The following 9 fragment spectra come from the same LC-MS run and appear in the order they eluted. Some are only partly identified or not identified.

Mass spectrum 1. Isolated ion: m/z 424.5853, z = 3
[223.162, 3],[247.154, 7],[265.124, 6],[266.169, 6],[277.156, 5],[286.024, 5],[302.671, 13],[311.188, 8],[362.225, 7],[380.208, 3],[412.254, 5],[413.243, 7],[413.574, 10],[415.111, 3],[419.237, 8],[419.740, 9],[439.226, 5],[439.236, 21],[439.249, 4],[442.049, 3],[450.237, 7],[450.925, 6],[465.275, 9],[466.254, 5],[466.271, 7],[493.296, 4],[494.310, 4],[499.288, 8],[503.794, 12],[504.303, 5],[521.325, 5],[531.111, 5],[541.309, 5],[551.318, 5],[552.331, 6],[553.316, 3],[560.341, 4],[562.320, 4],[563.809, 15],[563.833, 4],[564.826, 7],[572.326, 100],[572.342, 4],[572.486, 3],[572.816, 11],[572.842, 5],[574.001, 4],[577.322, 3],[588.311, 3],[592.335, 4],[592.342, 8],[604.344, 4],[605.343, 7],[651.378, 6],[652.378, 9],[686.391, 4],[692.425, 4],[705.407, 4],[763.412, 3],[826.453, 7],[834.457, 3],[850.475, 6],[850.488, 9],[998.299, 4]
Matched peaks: 572.326 -> y9(2+), 563.809 -> y9-17(2+), 302.671 -> b5-17(2+), 503.794 -> y8(2+), 311.188 -> b5(2+), 247.154 -> b4(2+), 651.378 -> y5, 850.475 -> y7, 412.254 -> int(AQVI), 439.226 -> y3, 493.296 -> b4
Proposed peptides:
1. KHRAQVIYTR [confident, 98%]
Formula: C56H94N20O14
Neutral mass: 1270.734 Da

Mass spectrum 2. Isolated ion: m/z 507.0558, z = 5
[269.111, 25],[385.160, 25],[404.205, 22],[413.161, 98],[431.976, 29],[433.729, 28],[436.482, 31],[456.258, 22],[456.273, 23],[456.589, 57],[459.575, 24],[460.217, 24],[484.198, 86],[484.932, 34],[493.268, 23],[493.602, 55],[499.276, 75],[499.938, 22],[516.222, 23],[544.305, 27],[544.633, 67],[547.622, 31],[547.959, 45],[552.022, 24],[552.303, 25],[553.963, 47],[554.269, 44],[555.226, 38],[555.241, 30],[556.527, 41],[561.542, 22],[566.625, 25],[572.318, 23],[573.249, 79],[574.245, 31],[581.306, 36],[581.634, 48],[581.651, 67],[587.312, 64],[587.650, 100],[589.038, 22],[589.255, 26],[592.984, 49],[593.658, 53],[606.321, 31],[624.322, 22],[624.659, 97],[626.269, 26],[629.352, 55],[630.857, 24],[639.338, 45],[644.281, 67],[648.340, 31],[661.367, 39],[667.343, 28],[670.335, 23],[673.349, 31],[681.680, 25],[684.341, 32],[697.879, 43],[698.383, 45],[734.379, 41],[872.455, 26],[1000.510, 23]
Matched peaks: 587.650 -> b15(3+) M+1, 413.161 -> int(GSHM), 573.249 -> y6, 499.276 -> b13(3+), 644.281 -> y7, 587.312 -> b15(3+), 629.352 -> b11(2+), 698.383 -> b12(2+) M+1, 697.879 -> b12(2+), 734.379 -> b6, 555.241 -> y6-18, 589.255 -> b5-17, 626.269 -> y7-18, 460.217 -> b4-17, 516.222 -> y5
Proposed peptides:
1. KYNAEKPKNAIHTYTQAGSHMAA [probable, 90%]
Formula: C110H171N33O34S
Neutral mass: 2530.243 Da

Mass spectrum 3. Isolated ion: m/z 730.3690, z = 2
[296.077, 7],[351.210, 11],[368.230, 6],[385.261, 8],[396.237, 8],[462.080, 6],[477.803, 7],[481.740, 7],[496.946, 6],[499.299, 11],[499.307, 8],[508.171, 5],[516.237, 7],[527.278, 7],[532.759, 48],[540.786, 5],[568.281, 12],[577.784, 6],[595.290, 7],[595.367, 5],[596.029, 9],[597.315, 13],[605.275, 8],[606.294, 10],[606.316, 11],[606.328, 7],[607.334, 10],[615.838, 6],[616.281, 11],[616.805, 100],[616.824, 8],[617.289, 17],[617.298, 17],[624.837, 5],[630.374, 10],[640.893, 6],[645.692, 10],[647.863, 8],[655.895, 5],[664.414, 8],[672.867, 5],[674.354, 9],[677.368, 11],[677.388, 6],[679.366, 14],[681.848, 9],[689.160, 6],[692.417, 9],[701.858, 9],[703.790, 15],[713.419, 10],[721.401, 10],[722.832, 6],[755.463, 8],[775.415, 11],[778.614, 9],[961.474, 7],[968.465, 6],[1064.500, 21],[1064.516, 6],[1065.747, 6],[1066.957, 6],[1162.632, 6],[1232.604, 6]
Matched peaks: 616.805 -> y11(2+), 532.759 -> y9(2+), 568.281 -> y10(2+), 499.299 -> y4, 701.858 -> y13(2+), 385.261 -> y3, 1064.516 -> y9, 368.230 -> y3-17, 1232.604 -> y11
Proposed peptides:
1. GGLPAPEHSDNPLR [probable, 90%]
Formula: C62H98N20O21
Neutral mass: 1458.723 Da

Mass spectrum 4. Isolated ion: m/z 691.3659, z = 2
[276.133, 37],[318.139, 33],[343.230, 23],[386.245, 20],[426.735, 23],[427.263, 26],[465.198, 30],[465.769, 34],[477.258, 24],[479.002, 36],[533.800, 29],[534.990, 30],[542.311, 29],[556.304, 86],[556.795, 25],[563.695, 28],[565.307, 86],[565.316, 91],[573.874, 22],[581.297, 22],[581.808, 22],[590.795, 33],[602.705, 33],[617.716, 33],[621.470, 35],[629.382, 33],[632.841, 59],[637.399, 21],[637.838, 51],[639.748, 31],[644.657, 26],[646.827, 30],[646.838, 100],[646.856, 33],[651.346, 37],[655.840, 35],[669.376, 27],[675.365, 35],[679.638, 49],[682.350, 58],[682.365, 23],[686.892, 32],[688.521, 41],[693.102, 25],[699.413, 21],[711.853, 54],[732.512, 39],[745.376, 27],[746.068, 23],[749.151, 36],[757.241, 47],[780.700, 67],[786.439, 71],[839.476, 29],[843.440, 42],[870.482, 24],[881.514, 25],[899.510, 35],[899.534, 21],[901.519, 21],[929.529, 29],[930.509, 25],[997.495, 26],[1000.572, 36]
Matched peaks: 646.838 -> b11(2+), 556.304 -> b10-18(2+), 565.307 -> b10(2+), 786.439 -> b7, 637.838 -> b11-18(2+), 1000.572 -> b9, 899.510 -> b8, 465.198 -> y4-18, 556.795 -> b10-17(2+), 881.514 -> b8-18, 682.365 -> p-18(2+), 699.413 -> b6, 386.245 -> b3
Proposed peptides:
1. KEKLEASITEYA [confident, 99%]
Formula: C61H100N14O22
Neutral mass: 1380.717 Da

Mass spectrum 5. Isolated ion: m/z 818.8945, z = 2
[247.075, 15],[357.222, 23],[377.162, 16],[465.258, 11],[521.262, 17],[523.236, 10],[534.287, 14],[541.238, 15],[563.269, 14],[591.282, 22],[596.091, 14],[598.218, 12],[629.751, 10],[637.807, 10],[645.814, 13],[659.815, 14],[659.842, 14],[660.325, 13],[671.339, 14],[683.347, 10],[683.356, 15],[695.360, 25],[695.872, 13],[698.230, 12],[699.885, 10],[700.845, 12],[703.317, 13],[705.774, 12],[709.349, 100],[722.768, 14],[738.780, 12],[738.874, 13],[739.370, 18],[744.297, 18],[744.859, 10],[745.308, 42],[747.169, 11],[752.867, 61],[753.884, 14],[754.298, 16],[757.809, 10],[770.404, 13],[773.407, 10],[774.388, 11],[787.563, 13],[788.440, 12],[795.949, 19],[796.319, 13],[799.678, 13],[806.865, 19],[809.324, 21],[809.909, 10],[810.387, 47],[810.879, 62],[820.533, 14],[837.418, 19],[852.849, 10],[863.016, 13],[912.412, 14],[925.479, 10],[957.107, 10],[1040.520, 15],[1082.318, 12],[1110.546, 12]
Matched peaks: 709.349 -> b11(2+), 752.867 -> b12(2+), 810.387 -> p-17(2+), 357.222 -> b3, 1040.520 -> b8, 659.815 -> b10(2+), 700.845 -> b11-17(2+), 925.479 -> b7, 683.347 -> b5
Proposed peptides:
1. SLRYYNKDMFVSN [confident, 99%]
Formula: C73H109N19O22S
Neutral mass: 1635.774 Da

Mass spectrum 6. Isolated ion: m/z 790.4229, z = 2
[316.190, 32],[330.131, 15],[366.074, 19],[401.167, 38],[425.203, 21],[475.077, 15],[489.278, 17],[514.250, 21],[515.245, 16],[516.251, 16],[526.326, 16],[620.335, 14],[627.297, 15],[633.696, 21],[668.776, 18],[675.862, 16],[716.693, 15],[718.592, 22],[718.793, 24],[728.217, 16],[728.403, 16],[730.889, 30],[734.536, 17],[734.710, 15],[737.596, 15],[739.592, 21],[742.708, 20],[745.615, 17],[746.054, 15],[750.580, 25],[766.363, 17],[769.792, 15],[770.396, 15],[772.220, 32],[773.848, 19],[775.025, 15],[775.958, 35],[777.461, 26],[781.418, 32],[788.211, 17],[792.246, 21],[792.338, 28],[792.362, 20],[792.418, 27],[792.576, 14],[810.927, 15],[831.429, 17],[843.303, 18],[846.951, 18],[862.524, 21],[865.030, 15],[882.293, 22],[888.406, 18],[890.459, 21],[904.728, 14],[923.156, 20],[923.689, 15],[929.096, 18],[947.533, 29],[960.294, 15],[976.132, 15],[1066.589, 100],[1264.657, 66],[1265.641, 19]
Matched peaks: 1066.589 -> y10, 1264.657 -> b12, 401.167 -> b4, 781.418 -> p-18(2+), 316.190 -> y3, 730.889 -> b14(2+), 514.250 -> b5, 526.326 -> y5, 330.131 -> b3
Proposed peptides:
1. AEEALPGRTEPIPVT [probable, 90%]
Formula: C69H114N18O24
Neutral mass: 1578.831 Da

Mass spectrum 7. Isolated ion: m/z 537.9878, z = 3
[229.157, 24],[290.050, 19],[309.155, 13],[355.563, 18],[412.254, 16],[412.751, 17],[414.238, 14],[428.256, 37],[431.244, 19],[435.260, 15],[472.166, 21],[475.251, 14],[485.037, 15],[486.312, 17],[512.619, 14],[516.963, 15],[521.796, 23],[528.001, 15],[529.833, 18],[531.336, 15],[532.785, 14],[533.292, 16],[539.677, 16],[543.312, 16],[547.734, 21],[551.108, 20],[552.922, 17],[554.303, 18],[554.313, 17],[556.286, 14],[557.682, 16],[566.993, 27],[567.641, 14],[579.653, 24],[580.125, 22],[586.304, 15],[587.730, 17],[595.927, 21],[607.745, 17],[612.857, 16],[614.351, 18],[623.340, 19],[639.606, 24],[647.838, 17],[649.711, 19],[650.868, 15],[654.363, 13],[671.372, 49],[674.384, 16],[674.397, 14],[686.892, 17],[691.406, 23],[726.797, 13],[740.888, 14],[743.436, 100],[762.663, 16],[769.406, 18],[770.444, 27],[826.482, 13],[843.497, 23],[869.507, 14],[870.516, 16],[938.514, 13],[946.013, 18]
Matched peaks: 743.436 -> y7, 671.372 -> b7, 428.256 -> b4, 770.444 -> b8, 229.157 -> y2, 554.303 -> b6-18, 412.751 -> y8-18(2+), 612.857 -> y13-17(2+), 543.312 -> y5, 435.260 -> b9(2+), 869.507 -> b9, 938.514 -> b10-18
Proposed peptides:
1. EKLGGSVVVSLEGKPL [probable, 90%]
Formula: C72H126N18O23
Neutral mass: 1610.942 Da

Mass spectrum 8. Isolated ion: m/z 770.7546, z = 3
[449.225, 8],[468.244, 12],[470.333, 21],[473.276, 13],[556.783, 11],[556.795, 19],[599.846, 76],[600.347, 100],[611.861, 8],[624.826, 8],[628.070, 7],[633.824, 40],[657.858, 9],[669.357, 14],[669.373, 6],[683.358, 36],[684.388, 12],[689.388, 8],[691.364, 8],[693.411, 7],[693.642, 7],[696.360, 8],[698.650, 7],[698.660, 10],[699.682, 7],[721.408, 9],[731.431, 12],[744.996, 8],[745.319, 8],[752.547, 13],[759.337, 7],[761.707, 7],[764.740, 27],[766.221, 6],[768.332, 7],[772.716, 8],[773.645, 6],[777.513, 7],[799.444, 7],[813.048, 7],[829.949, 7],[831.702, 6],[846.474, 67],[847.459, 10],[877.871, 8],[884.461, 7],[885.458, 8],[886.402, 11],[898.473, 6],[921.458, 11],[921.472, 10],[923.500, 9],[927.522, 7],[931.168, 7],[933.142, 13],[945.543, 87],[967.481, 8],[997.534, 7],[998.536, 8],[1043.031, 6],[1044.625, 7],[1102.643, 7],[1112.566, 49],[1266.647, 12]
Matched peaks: 600.347 -> y11(2+) M+1, 945.543 -> y8, 599.846 -> y11(2+), 846.474 -> y7, 1112.566 -> b9, 633.824 -> b11(2+), 683.358 -> b12(2+), 764.740 -> p-18(3+), 470.333 -> y4, 473.276 -> y8(2+), 468.244 -> int(PGVVD), 1266.647 -> b11, 556.783 -> b9(2+), 624.826 -> b11-18(2+), 1044.625 -> y9, 884.461 -> b7, 927.522 -> y8-18, 997.534 -> b8
Proposed peptides:
1. LLYHVEELDPGVVDNFPLLK [probable, 90%]
Formula: C109H168N24O31
Neutral mass: 2309.242 Da

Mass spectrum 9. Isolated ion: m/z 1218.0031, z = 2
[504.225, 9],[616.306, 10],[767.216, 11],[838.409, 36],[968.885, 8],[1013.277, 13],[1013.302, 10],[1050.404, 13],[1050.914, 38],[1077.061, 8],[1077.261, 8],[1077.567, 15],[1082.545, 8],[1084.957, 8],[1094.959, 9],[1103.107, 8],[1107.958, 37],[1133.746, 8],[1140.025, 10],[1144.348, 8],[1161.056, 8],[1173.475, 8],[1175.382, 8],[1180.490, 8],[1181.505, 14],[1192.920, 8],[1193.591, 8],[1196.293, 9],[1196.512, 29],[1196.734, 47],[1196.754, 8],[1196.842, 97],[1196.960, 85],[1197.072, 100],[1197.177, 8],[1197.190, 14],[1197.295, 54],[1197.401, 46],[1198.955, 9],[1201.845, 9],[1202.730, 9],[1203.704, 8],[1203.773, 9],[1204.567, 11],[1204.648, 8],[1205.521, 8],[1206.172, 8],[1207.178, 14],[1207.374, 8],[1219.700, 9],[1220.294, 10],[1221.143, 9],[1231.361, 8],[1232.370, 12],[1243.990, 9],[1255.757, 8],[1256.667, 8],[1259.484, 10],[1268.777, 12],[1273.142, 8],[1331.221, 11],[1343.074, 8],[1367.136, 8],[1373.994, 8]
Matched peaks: 838.409 -> y7, 1050.404 -> b17(2+), 767.216 -> b6, 1013.302 -> b8, 1204.648 -> y10, 1180.490 -> b19(2+), 1231.361 -> b10, 968.885 -> b16(2+), 1144.348 -> b9
Proposed peptides:
1. [Acetyl]-MEDSM[Oxidation]DMDMSPLRPQNYLFG [possible, 55%]
2. [Acetyl]-MEDSMDM[Oxidation]DMSPLRPQNYLFG [unlikely, 15%]
3. [Acetyl]-M[Oxidation]EDSMDMDMSPLRPQNYLFG [unlikely, 15%]
4. something unlisted [unlikely, 15%]
Neutral mass: 2433.992 Da

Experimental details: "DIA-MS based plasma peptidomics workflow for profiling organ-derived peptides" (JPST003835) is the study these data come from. The sample material stems from Mus musculus. Recorded for this sample: material: liver; extract: endogenous peptide extract. Digestion enzyme: none used. Tandem mass spectra were obtained on timsTOF HT.